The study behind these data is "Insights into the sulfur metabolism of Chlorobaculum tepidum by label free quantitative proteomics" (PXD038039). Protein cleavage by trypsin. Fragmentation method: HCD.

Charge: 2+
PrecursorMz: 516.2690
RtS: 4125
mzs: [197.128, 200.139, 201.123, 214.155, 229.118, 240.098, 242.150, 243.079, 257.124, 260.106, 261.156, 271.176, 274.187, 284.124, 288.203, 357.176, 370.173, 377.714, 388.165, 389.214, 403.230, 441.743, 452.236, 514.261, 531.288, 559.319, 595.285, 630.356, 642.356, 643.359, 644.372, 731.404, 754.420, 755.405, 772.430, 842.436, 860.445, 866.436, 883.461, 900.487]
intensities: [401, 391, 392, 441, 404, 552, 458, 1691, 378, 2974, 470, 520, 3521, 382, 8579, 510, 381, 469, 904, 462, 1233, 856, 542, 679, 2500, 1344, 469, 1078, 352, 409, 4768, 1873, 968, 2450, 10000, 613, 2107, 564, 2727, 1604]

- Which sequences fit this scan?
  MQQLQDLR (prob. 99%)

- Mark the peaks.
  772.43 is y6+ | 288.20 is y2+ | 644.37 is y5+ | 260.11 is b2+ | 883.46 is y7-NH3+ | 531.29 is y4+ | 755.41 is y6-NH3+ | 243.08 is b2-NH3+ | 900.49 is y7+ | 403.23 is y3+ | 754.42 is y6-H2O+ | 388.17 is b3+ | 441.74 is y7-H2O++ | 514.26 is y4-NH3+ | 271.18 is y2-NH3+ | 357.18 is internal-LQD | 377.71 is y6-H2O++ | 242.15 is internal-QL | 214.16 is internal-QL-CO | 229.12 is internal-DL | 201.12 is internal-DL-CO | 257.12 is internal-QQ

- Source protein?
  Phospho-2-dehydro-3-deoxyheptonate aldolase (aroF, Q8KDR4), residues 1 to 8.